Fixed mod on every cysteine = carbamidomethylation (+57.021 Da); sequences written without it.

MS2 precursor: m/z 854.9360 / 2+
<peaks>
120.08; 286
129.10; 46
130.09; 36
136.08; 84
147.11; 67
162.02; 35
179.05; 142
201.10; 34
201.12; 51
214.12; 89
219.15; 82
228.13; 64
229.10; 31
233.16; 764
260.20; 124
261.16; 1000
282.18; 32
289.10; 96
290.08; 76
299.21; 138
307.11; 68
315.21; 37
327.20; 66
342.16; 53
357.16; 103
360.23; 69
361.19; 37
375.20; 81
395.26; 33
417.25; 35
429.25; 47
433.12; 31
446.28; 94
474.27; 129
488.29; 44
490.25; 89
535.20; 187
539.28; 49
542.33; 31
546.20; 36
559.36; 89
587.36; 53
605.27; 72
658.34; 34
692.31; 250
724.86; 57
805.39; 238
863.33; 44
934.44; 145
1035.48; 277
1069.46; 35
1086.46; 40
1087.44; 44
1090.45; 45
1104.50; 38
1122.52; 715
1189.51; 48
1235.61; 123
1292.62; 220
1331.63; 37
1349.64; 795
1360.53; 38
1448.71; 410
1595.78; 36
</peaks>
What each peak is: no ion series assigned
Interpretation: none found

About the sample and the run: Proteolytic enzyme: trypsin. Acquisition instrument: Q Exactive Plus.